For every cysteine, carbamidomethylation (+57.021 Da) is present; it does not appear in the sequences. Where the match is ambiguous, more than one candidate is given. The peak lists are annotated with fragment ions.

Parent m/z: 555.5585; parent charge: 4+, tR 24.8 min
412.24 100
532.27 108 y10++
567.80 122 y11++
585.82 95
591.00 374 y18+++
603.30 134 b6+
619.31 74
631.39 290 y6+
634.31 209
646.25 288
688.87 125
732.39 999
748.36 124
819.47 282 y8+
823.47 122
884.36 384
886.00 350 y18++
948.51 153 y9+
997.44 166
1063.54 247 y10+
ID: YIATPGKGILAADESTGTIGKR 90%
Modifications: none
Formula: C97H163N27O32
Calculated mass: 2218.1957 Da
Precursor error: +4.1 ppm
Explained intensity: 43%
Bond coverage: 7 of 21
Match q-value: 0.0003
Protein: Fructose-bisphosphate aldolase 5, cytosolic (FBA5, O65581)
Residues: 18-39
Neutral mass: 2218.205 Da
Order not shown by the fragments: Y1-T4, P5-G6, K7-A11, S15-T16, G17-R22

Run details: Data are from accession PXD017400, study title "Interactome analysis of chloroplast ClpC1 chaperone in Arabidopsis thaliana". The analysed material came from Arabidopsis thaliana. Experimental condition: material: rosette leaf, StrepTactin affinity eluate. Proteins were digested with trypsin. These spectra were measured on Q Exactive.